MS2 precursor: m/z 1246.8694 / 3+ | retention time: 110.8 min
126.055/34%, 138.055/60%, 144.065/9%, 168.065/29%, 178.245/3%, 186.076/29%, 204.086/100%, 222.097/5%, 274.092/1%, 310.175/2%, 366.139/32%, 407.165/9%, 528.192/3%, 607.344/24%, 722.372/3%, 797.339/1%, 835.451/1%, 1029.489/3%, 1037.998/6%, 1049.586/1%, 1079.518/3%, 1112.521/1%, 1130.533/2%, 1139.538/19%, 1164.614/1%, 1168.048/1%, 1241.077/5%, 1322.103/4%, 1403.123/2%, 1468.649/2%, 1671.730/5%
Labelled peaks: 138.055 is oxonium HexNAc fragment, 144.065 is oxonium HexNAc fragment, 168.065 is oxonium HexNAc-2H2O, 186.076 is oxonium HexNAc-H2O, 204.086 is oxonium HexNAc, 310.175 is y2, 366.139 is oxonium HexHexNAc, 528.192 is oxonium Hex2HexNAc, 607.344 is y5, 722.372 is y6, 797.339 is b5, 835.451 is y7, 1037.998 is Y0^2+, 1049.586 is y9, 1139.538 is Y1^2+, 1164.614 is y10, 1241.077 is Y2^2+, 1322.103 is Y3^2+, 1403.123 is Y4^2+, 1468.649 is b11
Best match: YFWYHN[Glycan:HexNAc5Hex4]DTLLDPSLYK
Confidence: fairly confident, 90%
Theoretical neutral mass: 3737.5918 Da
Bonds covered: 7 of 15
Protein match: Cartilage intermediate layer protein 1 (CILP, O75339)
Residues: 341-356
Taxon: Homo sapiens
Order taken from the database: Y1-H5, T8-L9, P12-L14, Y15-K16

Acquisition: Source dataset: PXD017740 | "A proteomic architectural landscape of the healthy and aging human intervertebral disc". Sample species: Homo sapiens. Experimental condition: material: intervertebral disc; extract: 4M guanidine hydrochloride extract, tryptic peptides; fraction: high pH reversed-phase fraction 2. Proteolysis: trypsin. Spectra were acquired by HCD fragmentation; the instrument was Orbitrap Fusion Lumos.